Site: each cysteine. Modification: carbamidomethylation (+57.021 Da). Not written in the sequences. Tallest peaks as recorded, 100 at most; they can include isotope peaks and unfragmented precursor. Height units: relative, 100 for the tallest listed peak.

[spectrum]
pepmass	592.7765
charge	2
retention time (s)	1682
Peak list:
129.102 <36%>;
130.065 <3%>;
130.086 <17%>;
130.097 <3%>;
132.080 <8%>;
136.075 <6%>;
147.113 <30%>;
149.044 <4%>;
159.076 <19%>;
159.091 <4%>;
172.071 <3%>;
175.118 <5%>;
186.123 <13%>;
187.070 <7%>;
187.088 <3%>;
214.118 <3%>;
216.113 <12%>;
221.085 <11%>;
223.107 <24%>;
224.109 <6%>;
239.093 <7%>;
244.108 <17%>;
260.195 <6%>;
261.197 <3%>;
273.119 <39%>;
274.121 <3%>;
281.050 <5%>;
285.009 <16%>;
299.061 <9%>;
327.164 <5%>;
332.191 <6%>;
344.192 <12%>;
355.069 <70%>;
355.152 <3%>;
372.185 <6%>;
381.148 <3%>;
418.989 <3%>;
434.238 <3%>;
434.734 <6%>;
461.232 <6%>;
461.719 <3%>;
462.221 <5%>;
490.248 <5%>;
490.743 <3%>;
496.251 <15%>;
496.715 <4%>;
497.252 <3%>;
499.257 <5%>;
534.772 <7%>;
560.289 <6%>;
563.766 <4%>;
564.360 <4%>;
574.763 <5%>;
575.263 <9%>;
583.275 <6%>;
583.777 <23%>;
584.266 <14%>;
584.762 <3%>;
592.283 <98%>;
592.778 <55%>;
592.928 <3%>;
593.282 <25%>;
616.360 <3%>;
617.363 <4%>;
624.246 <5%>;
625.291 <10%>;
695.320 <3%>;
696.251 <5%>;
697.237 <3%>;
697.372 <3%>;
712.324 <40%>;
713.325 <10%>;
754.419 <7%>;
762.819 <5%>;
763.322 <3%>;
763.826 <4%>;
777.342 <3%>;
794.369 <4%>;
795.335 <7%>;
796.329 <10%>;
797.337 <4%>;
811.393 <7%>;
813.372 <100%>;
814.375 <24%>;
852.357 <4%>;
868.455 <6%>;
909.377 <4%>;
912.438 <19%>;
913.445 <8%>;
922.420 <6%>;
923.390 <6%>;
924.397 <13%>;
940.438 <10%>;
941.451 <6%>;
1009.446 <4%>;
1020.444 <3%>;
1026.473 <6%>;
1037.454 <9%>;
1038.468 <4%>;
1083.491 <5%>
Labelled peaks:
m/z 136.08: immonium Y
m/z 159.08: b2
m/z 175.12: y1
m/z 273.12: b3
m/z 274.12: b3+i
m/z 344.19: a4
m/z 372.19: b4
m/z 496.25: y4
m/z 497.25: y4+i
m/z 583.78: precursor-H2O^2
m/z 584.27: precursor-NH3^2
m/z 584.76: precursor-NH3^2+i
m/z 592.78: precursor^2
m/z 593.28: precursor^2+i
m/z 625.29: y5
m/z 712.32: y6
m/z 713.33: y6+i
m/z 796.33: y7-NH3
m/z 797.34: y7-NH3+i
m/z 813.37: y7
m/z 814.38: y7+i
m/z 912.44: y8
m/z 913.45: y8+i
m/z 1009.45: y9-NH3
m/z 1026.47: y9
m/z 1083.49: y10
Potential peptides:
* TGNVTSEGTYR | confident, 99%
Calculated mass: 1183.5469 Da
Share of listed intensity explained: 41%
Cleavages seen: 8 of 10
From protein: Peroxisomal acyl-coenzyme A oxidase 3 (Acox3, A0A9J7EZI5)
Position in protein: 379-389
Species: Cricetulus griseus
Precursor neutral mass: 1183.538 Da

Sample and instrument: Derived from Cricetulus griseus. Experimental condition: strain: CHO-K1 (monoclonal antibody producing); material: cells; medium: SFM-II; treatment: 37 °C (no shift). Digestion was done with trypsin. Run on Orbitrap Eclipse, fragmented with HCD.